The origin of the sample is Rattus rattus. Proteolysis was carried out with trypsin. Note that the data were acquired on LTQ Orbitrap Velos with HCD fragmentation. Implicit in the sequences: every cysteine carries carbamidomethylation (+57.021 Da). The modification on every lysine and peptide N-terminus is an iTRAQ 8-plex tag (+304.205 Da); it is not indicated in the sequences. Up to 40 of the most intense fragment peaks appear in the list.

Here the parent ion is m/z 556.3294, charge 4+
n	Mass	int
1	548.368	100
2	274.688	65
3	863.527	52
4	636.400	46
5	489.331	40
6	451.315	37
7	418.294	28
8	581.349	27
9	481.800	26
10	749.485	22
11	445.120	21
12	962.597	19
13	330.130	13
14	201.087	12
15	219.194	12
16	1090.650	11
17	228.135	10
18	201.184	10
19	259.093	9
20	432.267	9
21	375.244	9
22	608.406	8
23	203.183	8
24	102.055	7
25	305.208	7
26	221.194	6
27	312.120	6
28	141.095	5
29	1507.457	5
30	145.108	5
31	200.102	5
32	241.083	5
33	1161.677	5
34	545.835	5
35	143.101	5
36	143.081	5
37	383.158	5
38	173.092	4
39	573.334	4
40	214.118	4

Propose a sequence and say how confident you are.
LAFLNVQAAEEALPK
ID confidence: 99%

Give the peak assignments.
102.055: Imm-E | 143.081: int(AA) | 173.092: int(AE-28) | 200.102: int(QA) | 201.087: int(AE) | 214.118: int(NV) | 228.135: int(LN) | 241.083: int(EE-18) | 259.093: int(EE) | 274.688: y2(2+) | 305.208: cleaved tag | 312.120: int(AEE-18) | 330.130: int(AEE) | 418.294: b1 | 451.315: y1 | 489.331: b2 | 548.368: y2 | 608.406: a3 | 636.400: b3 | 749.485: b4 | 863.527: b5 | 962.597: b6 | 1090.650: b7 | 1161.677: b8